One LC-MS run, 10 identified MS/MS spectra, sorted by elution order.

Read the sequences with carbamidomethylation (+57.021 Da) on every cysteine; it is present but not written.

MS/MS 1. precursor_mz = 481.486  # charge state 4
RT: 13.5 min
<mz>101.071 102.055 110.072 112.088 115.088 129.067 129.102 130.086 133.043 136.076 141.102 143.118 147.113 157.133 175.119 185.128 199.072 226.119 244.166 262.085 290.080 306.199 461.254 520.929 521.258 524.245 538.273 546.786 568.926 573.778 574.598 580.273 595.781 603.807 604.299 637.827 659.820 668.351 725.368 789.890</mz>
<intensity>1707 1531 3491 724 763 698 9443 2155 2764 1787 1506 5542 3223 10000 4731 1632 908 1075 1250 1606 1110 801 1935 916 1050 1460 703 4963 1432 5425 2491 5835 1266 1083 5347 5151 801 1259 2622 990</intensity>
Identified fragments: 102.055: immonium E | 110.072: immonium H | 112.088: immonium R-NH3 | 133.043: immonium C(cam) | 157.133: a2 | 175.119: y1 | 185.128: b2 | 262.085: internal-CE-CO | 290.080: internal-CE | 461.254: y7(2+) | 538.273: y9-NH3(2+) | 546.786: y9(2+) | 580.273: y14(3+) | 595.781: y10-NH3(2+) | 604.299: y10(2+) | 668.351: y11(2+) | 725.368: y12(2+) | 789.890: y13(2+)
What it could be:
1) AICENKN[+0.9840]GNPHRENLR	firm
Taxon: Homo sapiens
Precursor neutral mass: 1921.915 Da
Residues whose order the peaks leave open: A1-I2, G8-N9, P10-L15

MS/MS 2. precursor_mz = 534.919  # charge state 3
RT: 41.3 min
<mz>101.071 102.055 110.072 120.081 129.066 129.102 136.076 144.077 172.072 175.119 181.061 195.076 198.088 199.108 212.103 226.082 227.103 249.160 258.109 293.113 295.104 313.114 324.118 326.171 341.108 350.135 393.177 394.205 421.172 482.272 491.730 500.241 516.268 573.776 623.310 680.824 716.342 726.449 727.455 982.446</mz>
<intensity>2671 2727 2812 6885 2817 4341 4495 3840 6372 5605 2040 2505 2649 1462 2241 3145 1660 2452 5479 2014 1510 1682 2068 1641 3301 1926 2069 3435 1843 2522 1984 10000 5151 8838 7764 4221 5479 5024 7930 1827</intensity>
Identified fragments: 101.071: immonium Q | 110.072: immonium H | 120.081: immonium F | 144.077: a1 | 172.072: b1 | 175.119: y1 | 226.082: b2-NH3 | 341.108: b3-NH3 | 394.205: y6(2+) | 491.730: y8-NH3(2+) | 500.241: y8(2+) | 516.268: y4 | 573.776: y9(2+) | 623.310: y10(2+) | 680.824: y11(2+) | 716.342: y12(2+) | 982.446: y8-NH3
What it could be:
1) [+43.0058]-QADVFPDRDHFGR	firm
Taxon: Homo sapiens
Precursor neutral mass: 1601.735 Da
Residues whose order the peaks leave open: P6-D7, R8-D9, H10-G12

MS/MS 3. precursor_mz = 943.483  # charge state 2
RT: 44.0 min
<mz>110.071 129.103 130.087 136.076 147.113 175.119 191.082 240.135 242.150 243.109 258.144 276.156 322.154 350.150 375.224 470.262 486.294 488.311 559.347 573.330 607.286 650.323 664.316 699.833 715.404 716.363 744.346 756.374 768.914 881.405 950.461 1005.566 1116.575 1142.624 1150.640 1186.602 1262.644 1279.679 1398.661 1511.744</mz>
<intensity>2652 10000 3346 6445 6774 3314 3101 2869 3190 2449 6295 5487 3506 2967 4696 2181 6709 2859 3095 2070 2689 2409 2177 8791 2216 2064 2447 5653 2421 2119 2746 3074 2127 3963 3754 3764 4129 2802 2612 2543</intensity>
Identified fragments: 110.071: immonium H | 129.103: y1-H2O | 130.087: y1-NH3 | 136.076: immonium Y | 147.113: y1 | 242.150: internal-GIA | 258.144: y2-H2O | 276.156: y2 | 322.154: a2 | 350.150: b2 | 375.224: y3 | 488.311: y4 | 559.347: y5 | 607.286: b4 | 664.316: b10(2+) | 699.833: b11(2+) | 744.346: b5 | 756.374: b12(2+) | 768.914: y13(2+) | 881.405: b6 | 1005.566: y9 | 1142.624: y10 | 1262.644: y11-NH3 | 1279.679: y11 | 1398.661: b11 | 1511.744: b12
What it could be:
1) YWKEHHFEGIALVEK	firm
Taxon: Homo sapiens
Precursor neutral mass: 1884.951 Da
Residues whose order the peaks leave open: Y1-W2, K3-E4, F7-I10

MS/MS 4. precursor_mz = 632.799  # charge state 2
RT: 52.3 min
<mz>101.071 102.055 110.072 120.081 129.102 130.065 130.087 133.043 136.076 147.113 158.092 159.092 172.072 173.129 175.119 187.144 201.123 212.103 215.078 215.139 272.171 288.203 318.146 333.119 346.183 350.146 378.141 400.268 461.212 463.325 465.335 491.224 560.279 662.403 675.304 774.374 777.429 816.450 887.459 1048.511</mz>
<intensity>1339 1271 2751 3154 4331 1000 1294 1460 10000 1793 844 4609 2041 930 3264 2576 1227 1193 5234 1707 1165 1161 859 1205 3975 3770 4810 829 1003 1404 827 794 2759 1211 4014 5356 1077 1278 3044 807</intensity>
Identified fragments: 136.076: immonium Y | 158.092: y1-NH3 | 172.072: internal-GN | 175.119: y1 | 215.078: b2 | 346.183: y3 | 350.146: a3 | 378.141: b3 | 461.212: y4 | 491.224: b4 | 560.279: y5 | 675.304: y6 | 774.374: y7 | 887.459: y8
What it could be:
1) [+43.0058]-GNYLVDVDGNR	firm
Taxon: Homo sapiens
Precursor neutral mass: 1263.583 Da
Residues whose order the peaks leave open: G1-N2, G9-N10

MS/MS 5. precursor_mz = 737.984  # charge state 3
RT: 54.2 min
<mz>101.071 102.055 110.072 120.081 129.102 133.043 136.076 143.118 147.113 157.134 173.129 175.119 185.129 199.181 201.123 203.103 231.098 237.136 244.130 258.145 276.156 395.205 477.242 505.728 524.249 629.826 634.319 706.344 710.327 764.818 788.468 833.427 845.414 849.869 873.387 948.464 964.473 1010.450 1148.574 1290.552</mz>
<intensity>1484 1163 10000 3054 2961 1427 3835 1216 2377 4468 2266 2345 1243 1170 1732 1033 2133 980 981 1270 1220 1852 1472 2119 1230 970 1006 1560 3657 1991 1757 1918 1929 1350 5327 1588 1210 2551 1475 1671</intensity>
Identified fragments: 102.055: immonium E | 110.072: immonium H | 133.043: immonium C(cam) | 136.076: immonium Y | 175.119: y1 | 237.136: internal-VH | 244.130: internal-SVG | 395.205: y3 | 505.728: y7(2+) | 524.249: y4 | 710.327: y5 | 764.818: y12(2+) | 849.869: y14(2+) | 873.387: y6 | 1010.450: y7
What it could be:
1) [+43.0058]-M[+15.9949]HSVGICGSDVHYWEYGR	good
Taxon: Homo sapiens
Precursor neutral mass: 2210.930 Da
Residues whose order the peaks leave open: M1-V4, G5-I6, C7-V11, Y16-G17

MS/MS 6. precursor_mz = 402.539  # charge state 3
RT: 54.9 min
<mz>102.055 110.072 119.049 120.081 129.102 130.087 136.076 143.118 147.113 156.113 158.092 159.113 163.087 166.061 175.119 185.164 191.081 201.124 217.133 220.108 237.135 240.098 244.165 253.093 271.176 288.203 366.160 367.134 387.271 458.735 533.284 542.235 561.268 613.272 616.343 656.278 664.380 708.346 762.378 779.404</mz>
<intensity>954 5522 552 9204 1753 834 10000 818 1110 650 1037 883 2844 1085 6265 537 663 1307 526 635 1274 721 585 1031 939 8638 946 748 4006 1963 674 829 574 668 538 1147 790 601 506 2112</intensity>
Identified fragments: 110.072: immonium H | 120.081: immonium F | 136.076: immonium Y | 158.092: y1-NH3 | 163.087: a1 | 175.119: y1 | 191.081: b1 | 237.135: internal-VH | 253.093: internal-HD | 271.176: y2-NH3 | 288.203: y2 | 367.134: internal-HDN | 387.271: y3 | 458.735: y7(2+) | 542.235: b4 | 656.278: b5 | 664.380: y5 | 762.378: y6-NH3 | 779.404: y6
What it could be:
1) [+43.0058]-FVHDNYVIR	firm
Taxon: Homo sapiens
Precursor neutral mass: 1204.595 Da
Residues whose order the peaks leave open: none

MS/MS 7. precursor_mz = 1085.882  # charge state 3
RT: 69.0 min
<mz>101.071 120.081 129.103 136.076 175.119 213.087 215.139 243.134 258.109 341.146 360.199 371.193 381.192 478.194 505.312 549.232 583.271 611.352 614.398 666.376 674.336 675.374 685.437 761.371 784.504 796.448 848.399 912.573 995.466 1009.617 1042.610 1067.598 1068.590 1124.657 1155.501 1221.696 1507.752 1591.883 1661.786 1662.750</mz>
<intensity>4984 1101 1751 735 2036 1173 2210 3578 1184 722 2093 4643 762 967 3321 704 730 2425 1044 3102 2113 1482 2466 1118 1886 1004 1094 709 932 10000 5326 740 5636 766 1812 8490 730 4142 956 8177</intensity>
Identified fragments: 101.071: immonium Q | 136.076: immonium Y | 175.119: y1 | 213.087: internal-PD | 215.139: internal-LE-CO | 243.134: internal-LE | 258.109: internal-EQ | 341.146: internal-QPD | 371.193: internal-LEQ | 505.312: y11(2+) | 611.352: y13(2+) | 614.398: y6 | 666.376: y14-H2O(2+) | 685.437: y7 | 784.504: y8 | 796.448: y16(2+) | 1009.617: y11 | 1221.696: y13 | 1591.883: y16
What it could be:
1) [+42.0106]-NMEAGAGRASYISSARLEQPDPGAVAAAAILR	good
Taxon: Homo sapiens
Precursor neutral mass: 3254.624 Da
Residues whose order the peaks leave open: N1-R16, L17-Q19, P20-D21, P22-A24, A27-L31

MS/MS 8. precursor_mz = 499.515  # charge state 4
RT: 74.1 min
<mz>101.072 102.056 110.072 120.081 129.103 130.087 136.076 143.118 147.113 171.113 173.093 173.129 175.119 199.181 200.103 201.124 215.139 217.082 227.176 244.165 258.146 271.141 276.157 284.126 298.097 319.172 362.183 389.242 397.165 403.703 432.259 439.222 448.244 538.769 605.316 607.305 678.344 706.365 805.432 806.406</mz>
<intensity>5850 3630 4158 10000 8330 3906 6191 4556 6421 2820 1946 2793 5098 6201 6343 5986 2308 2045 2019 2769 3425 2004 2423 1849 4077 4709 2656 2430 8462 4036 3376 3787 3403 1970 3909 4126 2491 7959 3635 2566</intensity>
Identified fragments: 101.072: immonium Q | 102.056: immonium E | 110.072: immonium H | 129.103: y1-H2O | 130.087: y1-NH3 | 147.113: y1 | 173.129: internal-VT-CO | 200.103: internal-AQ | 201.124: internal-VT | 217.082: internal-SE | 258.146: y2-H2O | 271.141: internal-AQA | 276.157: y2 | 298.097: b2 | 389.242: y3 | 397.165: b3 | 403.703: b7(2+) | 439.222: b8(2+) | 538.769: b10(2+) | 605.316: y5 | 607.305: b5 | 678.344: b6 | 706.365: y6 | 805.432: y7 | 806.406: b7
What it could be:
1) CHVPLAQAQALVTSELEK isolated at M+1	good
Taxon: Homo sapiens
Precursor neutral mass: 1994.031 Da (M+1 peak)
Residues whose order the peaks leave open: C1-H2, P4-L5, Q9-A10, S14-E15

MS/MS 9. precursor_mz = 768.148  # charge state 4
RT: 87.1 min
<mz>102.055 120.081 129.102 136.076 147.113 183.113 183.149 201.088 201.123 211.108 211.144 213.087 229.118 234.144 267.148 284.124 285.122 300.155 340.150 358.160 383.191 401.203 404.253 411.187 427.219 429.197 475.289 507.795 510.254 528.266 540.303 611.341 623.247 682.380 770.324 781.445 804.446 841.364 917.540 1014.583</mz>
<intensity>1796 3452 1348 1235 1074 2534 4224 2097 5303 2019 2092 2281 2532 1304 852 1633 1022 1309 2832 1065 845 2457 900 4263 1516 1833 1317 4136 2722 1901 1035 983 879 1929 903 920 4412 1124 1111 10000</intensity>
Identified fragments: 102.055: a1 | 120.081: immonium F | 129.102: y1-H2O | 147.113: y1 | 183.149: internal-IP-CO | 201.088: internal-EA | 201.123: a2 | 211.108: b2-H2O | 211.144: internal-IP | 213.087: internal-PD | 229.118: b2 | 234.144: y2 | 300.155: internal-VEA | 340.150: b3-H2O | 358.160: b3 | 401.203: a4 | 404.253: y4 | 411.187: b4-H2O | 427.219: internal-PISE | 429.197: b4 | 475.289: y5 | 507.795: y10(2+) | 510.254: b5-H2O | 528.266: b5 | 540.303: internal-PISEI | 611.341: internal-PISEIA | 770.324: internal-PDHCIF | 804.446: y8 | 1014.583: y10
What it could be:
1) EVEAVIPDHCIFASNTSALPISEIAAVSK isolated at M+1	good
Taxon: Homo sapiens
Precursor neutral mass: 3068.563 Da (M+1 peak)
Residues whose order the peaks leave open: E1-V2, I6-L19, P20-I21, S22-I24, A26-V27

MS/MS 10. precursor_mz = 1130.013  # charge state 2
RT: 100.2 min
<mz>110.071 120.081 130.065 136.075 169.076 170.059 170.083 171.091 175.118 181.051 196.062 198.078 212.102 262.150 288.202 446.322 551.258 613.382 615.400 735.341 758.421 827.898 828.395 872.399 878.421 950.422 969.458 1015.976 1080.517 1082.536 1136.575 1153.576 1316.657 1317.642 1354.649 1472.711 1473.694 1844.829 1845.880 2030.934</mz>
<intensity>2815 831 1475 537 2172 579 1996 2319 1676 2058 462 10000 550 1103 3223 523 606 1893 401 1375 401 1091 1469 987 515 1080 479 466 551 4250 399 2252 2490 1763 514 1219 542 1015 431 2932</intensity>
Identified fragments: 110.071: immonium H | 136.075: immonium Y | 175.118: y1 | 288.202: y2 | 735.341: y6 | 872.399: y7 | 1015.976: y17(2+) | 1082.536: y9 | 1153.576: y10 | 1472.711: y13 | 2030.934: y17
What it could be:
1) [+42.0106]-WWDEQGVYAPLHSMNDLR	firm
Taxon: Homo sapiens
Precursor neutral mass: 2258.011 Da
Residues whose order the peaks leave open: W2-Q5, G6-Y8, P10-L11, S13-D16

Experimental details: Species sampled: Homo sapiens. Sample conditions: material: liver tissue; method: LC-MS/MS, Q Exactive HF. The digestion used trypsin. Acquired with HCD fragmentation.